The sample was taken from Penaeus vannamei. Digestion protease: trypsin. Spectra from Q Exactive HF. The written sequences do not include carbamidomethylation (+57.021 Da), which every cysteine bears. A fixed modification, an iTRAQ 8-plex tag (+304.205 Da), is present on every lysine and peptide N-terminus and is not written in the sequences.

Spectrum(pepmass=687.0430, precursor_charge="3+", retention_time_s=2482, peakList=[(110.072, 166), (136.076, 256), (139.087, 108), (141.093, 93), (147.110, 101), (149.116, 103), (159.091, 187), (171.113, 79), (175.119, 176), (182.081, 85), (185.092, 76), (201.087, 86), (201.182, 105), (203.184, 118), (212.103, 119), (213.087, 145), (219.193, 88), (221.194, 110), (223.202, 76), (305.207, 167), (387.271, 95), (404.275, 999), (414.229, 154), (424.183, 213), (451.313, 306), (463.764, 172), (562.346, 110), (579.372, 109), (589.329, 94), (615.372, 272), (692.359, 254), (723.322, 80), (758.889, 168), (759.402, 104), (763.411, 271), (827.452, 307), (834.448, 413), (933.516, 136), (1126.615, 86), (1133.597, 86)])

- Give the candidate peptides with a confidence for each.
  #1 VPNPDVAEVAAGRPTVY [0.99]

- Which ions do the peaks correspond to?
  136.076 [Y immonium]; 171.113 [int(VA)]; 182.081 [y1]; 185.092 [int(PD-CO)]; 201.087 [int(AE)]; 212.103 [int(PN)]; 213.087 [int(PD)]; 404.275 [b1]; 424.183 [int(PNPD)]; 615.372 [b3]; 692.359 [y6]; 763.411 [y7]; 827.452 [b5]; 834.448 [y8]; 933.516 [y9]; 1126.615 [b8]; 1133.597 [y11]

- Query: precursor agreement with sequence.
  Error +0.9 ppm vs. calculated m/z 687.0424.

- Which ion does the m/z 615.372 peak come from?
  The signal at m/z 615.372 is annotated b3: the first 3 residues (VPN), charge 1+.